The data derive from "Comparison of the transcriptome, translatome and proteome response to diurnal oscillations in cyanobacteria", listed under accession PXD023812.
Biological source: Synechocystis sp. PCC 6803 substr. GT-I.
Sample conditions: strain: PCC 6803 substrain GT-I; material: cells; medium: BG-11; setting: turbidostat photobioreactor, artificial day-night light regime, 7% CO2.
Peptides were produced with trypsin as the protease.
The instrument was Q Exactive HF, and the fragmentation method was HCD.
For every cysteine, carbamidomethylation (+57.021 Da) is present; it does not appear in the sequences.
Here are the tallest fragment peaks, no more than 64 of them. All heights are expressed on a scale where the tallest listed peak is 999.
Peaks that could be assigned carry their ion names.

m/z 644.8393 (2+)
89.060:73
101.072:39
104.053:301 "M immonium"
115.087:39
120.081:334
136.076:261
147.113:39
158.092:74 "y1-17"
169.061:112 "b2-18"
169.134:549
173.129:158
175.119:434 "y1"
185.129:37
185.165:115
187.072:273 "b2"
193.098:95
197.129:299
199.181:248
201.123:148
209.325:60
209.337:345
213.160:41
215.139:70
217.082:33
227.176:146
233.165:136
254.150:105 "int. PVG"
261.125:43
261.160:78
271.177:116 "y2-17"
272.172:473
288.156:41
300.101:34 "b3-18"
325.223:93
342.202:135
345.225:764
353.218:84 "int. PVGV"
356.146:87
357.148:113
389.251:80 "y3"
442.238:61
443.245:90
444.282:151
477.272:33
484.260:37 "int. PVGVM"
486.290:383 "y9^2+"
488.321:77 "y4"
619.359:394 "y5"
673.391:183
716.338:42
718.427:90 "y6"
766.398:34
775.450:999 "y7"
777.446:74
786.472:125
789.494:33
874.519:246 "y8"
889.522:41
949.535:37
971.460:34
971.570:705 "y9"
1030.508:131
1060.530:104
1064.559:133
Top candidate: EGMPVGVMVTLR
Confidence: 99%
Molecular formula: C55H97N15O16S2
Calculated mass: 1287.6679 Da
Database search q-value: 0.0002
From protein: Large ribosomal subunit protein uL5 (rplE, P73308)
Precursor neutral mass: 1287.664 Da
Order taken from the database: E1-G2, T10-L11